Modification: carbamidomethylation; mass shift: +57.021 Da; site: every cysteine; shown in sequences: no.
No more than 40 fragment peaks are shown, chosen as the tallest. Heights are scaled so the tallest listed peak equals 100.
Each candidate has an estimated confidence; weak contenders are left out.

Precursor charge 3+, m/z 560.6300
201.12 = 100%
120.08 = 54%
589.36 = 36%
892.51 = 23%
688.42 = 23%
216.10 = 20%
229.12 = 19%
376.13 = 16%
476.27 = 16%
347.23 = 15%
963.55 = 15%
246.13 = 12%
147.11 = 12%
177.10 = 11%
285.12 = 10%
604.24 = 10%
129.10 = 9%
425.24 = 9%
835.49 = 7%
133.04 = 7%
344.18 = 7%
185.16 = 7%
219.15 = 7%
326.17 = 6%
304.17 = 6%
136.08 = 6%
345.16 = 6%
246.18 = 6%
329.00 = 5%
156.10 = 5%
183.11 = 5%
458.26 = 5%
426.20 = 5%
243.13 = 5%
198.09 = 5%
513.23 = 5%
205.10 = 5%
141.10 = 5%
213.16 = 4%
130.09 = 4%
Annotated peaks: 201.12 a2 | 120.08 Imm-F | 589.36 y5 | 892.51 y8 | 688.42 y6 | 216.10 internal SQ | 229.12 b2 | 376.13 internal SQC | 476.27 y4 | 347.23 y3 | 963.55 y9 | 147.11 y1 | 177.10 internal GF-CO | 604.24 b5 | 129.10 y1-H2O | 835.49 y7 | 133.04 Imm-C(cam) | 344.18 internal IET | 185.16 internal VI-CO | 326.17 internal IET-H2O | 304.17 internal GFV | 345.16 internal CIA | 246.18 y2 | 458.26 y4-H2O | 426.20 b4-H2O | 243.13 internal IE | 198.09 internal SQ-H2O | 205.10 internal GF | 213.16 internal VI | 130.09 y1-NH3
Sequence: DISQCIAGFVIETVK
Confidence: 0.99
Formula: C74H122N18O24S
Precursor error: +4.9 ppm
Explained intensity: 87%
Backbone bonds with an ion: 11 of 14
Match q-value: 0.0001
Protein: ABC transporter, ATP-binding protein (tagH_3, C7G9E4)
Location: 324-338
Protein's organism: Roseburia intestinalis
Residues whose order the peaks leave open: D1-I2, S3-C5

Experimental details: Sample origin: Roseburia intestinalis L1-82. The study asks how the gut Firmicute Roseburia intestinalis degrades dietary β-mannans. Cultures grown on YCFA with glucose or acetylated galactoglucomannan (AcGGM) as sole carbon source were compared by label-free proteomics of gel-fractionated proteins. Experimental condition: strain: L1-82; genome: PRJNA30005; medium: YCFA with 0.5% glucose; time: mid-exponential phase. Protease used: trypsin. Acquired on Q Exactive with HCD.